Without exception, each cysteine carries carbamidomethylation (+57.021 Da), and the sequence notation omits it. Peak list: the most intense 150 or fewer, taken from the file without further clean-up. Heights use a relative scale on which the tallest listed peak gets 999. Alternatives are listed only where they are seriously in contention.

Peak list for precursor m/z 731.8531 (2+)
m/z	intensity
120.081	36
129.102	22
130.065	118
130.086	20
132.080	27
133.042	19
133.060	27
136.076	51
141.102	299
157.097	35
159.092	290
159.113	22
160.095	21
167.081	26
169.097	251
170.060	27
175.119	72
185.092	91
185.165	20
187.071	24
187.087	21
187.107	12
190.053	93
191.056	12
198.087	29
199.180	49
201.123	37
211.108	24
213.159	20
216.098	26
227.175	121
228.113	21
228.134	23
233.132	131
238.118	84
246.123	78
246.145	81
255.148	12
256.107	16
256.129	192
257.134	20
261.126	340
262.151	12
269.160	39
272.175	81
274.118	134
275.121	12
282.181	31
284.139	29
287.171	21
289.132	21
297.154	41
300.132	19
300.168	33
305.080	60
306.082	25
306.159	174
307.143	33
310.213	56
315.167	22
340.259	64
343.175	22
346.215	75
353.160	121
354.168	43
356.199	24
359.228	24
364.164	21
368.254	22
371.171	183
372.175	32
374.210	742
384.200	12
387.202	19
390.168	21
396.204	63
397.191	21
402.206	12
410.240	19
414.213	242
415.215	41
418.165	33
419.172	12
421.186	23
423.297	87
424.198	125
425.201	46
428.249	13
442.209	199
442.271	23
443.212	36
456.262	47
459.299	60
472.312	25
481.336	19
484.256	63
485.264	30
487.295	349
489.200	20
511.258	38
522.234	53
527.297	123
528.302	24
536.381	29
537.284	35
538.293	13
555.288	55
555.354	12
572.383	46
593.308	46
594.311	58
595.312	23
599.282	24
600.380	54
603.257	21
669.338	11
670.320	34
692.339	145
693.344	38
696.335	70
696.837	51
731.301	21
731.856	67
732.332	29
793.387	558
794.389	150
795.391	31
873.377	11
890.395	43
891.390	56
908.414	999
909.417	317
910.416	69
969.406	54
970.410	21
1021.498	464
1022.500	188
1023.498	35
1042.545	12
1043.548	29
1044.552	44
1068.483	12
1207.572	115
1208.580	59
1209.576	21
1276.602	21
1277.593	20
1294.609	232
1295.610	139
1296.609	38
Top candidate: APSWIDTGLSEMR (firm, 99%)
Modifications: none
Formula: C63H99N17O21S
Mass error: -0.4 ppm
Matched intensity: 63%
Bonds covered: 10 of 12
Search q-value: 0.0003
Observed mass: 1461.692 Da
Assigned peaks: a2 = 141.102 | internal PS-CO = 157.097 | imm. W = 159.092 | imm. W iso1 = 160.095 | internal PS-H2O = 167.081 | b2 = 169.097 | y1 = 175.119 | internal PS = 185.092 | internal LS = 201.123 | a3 = 228.134 | b3-H2O = 238.118 | internal SW-CO = 246.123 | internal SW-H2O = 256.107 | b3 = 256.129 | b3 iso1 = 257.134 | internal WI-CO = 272.175 | internal SW = 274.118 | internal SW iso1 = 275.121 | y2-NH3 = 289.132 | internal WI = 300.168 | y2 = 306.159 | internal PSW-H2O = 353.160 | internal PSW = 371.171 | internal PSW iso1 = 372.175 | internal SWI = 387.202 | a4 = 414.213 | a4 iso1 = 415.215 | b4-H2O = 424.198 | b4-H2O iso1 = 425.201 | b4 = 442.209 | b4 iso1 = 443.212 | internal PSWI = 484.256 | y9++ = 511.258 | y4 = 522.234 | a5 = 527.297 | a5 iso1 = 528.302 | b5-H2O = 537.284 | b5 = 555.288 | internal PSWID = 599.282 | b6 = 670.320 | y6 = 692.339 | y6 iso1 = 693.344 | y12++ = 696.335 | y12++ iso1 = 696.837 | parent++ = 731.856 | y7 = 793.387 | y7 iso1 = 794.389 | y7 iso2 = 795.391 | y8-H2O = 890.395 | y8-NH3 = 891.390 | y8 = 908.414 | y8 iso1 = 909.417 | y8 iso2 = 910.416 | y9 = 1021.498 | y9 iso1 = 1022.500 | y9 iso2 = 1023.498 | y10 = 1207.572 | y10 iso1 = 1208.580 | y10 iso2 = 1209.576 | y11-H2O = 1276.602 | y11 = 1294.609 | y11 iso1 = 1295.610 | y11 iso2 = 1296.609

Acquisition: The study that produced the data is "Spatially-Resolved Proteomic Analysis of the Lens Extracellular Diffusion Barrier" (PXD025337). The analysed material came from Bos taurus. The sample: material: lens cortex (laser capture microdissected). The sample was digested using trypsin. MS/MS on Q Exactive Plus, fragmentation by HCD.